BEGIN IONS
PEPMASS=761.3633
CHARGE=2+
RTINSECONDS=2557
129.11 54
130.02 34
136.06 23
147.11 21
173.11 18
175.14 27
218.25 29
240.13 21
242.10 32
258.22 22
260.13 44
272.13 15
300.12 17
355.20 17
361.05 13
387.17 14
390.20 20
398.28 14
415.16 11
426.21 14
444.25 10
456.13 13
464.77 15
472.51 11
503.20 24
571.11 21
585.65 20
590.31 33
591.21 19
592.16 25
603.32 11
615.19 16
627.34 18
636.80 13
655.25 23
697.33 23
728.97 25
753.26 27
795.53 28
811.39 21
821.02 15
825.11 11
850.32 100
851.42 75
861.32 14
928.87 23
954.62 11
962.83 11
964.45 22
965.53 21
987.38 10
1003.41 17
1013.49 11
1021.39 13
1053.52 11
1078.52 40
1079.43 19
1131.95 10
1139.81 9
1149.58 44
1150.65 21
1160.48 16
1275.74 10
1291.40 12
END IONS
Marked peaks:
147.11  y1 +K
218.25  y2 +A
503.20  y5 +GDL
590.31  y6 +S
850.32  y8 +PY
964.45  y9 +N
1078.52  y10 +N
1149.58  y11 +A
173.11  b2 +DG
260.13  b3 +S
444.25  b5 +LA
129.11  y1-H2O
242.10  b3-H2O
355.20  b4-H2O
426.21  b5-H2O
655.25  b7-NH3
136.06  Y immonium
1079.43  y10 13C
1150.65  y11 13C
Best candidate: DGSLANNPYSGDLAK (99%)
Modifications: none | Theoretical neutral mass: 1520.7107 Da | Precursor mass error: +0.9 ppm | Intensity explained: 42% | Bond coverage: 10 of 14 | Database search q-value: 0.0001

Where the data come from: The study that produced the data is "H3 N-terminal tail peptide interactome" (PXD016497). The biological source of the sample is Xenopus laevis. Experimental condition: material: egg extract; extract: biotinylated H3.3 N-terminal tail peptide pull-down, streptavidin beads. Proteins were subjected to digestion with trypsin. Spectra were acquired by HCD fragmentation; the instrument was Orbitrap Fusion. The fragment scans are low resolution (about ±0.5 m/z).